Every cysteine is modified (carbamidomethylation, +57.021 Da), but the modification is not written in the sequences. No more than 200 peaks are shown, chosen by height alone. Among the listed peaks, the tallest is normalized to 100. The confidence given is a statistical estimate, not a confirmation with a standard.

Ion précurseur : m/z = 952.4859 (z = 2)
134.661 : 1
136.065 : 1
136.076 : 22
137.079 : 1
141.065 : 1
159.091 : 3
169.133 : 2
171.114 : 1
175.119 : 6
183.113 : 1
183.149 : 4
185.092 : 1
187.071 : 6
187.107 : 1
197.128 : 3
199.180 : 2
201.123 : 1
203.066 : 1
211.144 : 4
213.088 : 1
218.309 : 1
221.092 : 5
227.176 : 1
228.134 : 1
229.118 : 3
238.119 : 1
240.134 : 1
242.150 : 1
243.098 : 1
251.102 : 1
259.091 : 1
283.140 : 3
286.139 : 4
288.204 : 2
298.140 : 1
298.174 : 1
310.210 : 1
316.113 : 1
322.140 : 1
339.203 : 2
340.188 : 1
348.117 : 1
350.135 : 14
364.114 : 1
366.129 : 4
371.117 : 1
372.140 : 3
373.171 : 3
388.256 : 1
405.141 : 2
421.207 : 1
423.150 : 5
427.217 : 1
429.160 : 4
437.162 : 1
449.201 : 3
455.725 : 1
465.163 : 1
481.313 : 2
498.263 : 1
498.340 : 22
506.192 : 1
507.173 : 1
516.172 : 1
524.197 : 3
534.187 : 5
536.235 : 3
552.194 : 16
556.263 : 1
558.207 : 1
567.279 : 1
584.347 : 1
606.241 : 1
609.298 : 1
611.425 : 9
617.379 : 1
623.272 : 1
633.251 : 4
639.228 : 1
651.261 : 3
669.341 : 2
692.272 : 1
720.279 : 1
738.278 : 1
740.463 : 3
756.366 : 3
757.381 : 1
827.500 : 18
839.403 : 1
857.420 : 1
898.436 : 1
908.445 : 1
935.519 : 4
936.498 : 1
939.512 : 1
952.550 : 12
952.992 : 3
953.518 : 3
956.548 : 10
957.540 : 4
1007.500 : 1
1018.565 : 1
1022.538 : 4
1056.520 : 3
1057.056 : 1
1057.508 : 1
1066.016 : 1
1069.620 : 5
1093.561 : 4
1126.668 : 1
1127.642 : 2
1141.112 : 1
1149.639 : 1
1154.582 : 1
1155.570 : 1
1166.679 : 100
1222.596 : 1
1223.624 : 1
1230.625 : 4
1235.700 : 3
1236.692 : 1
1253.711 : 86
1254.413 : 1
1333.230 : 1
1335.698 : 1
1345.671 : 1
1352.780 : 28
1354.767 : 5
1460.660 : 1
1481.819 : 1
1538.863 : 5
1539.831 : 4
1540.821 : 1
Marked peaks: y1 +R 175.119, y2 +L 288.204, y4 +PI 498.340, y5 +L 611.425, y6 +E 740.463, y7 +S 827.500, y8 +E 956.548, y9 +L 1069.620, y10 +P 1166.679, y11 +S 1253.711, y12 +V 1352.780, y13 +E 1481.819, b2 +SD 203.066, b3 +Y 366.129, b4 +G 423.150, b5 +E 552.194, b6 +V 651.261, y4-NH3 481.313, y8-NH3 939.512, y10-NH3 1149.639, y11-H2O 1235.700, b3-H2O 348.117, b4-H2O 405.141, b5-H2O 534.187, b6-H2O 633.251, b7-H2O 720.279, a5 524.197, a6 623.272, internal PL-CO 183.149, internal SP 185.092, internal GE 187.071, internal VS 187.107, internal IL-CO 199.180, internal EV-CO 201.123, internal PL 211.144, internal YG 221.092, internal IL 227.176, internal EV 229.118, internal GEV 286.139, internal SPL 298.174, internal PLE 340.188, internal YGE 350.135, internal GEVS 373.171, internal SPLE 427.217, internal YGEV 449.201, internal DYGE 465.163, internal PLESE 556.263, internal PLESEL 669.341, imm Y 136.076, imm Y isotope 137.079
Suggested sequence: SDYGEVSPLESELPILR, 0.99
Chemical formula: C84H134N20O30 | Precursor mass error: -0.1 ppm | Matched intensity: 75% | Backbone bonds with an ion: 14 of 16 | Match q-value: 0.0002 | Measured neutral mass: 1902.957 Da | Stretches of unproven order: S1-D2, P14-I15

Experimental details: Taxonomy: Verticillium dahliae JR2. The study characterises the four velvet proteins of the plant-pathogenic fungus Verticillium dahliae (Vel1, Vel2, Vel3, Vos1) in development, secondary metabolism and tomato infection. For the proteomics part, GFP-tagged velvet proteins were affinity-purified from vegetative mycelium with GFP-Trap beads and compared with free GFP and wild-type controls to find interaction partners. Experimental condition: strain: JR2; material: mycelium; medium: potato dextrose medium; time: 72 h growth; extract: GFP-Trap affinity pull-down. Proteins were digested with trypsin. The peptides were measured on Q Exactive HF. The peak lists were processed by MaxQuant, which moves fragments of known charge to their 1+ m/z.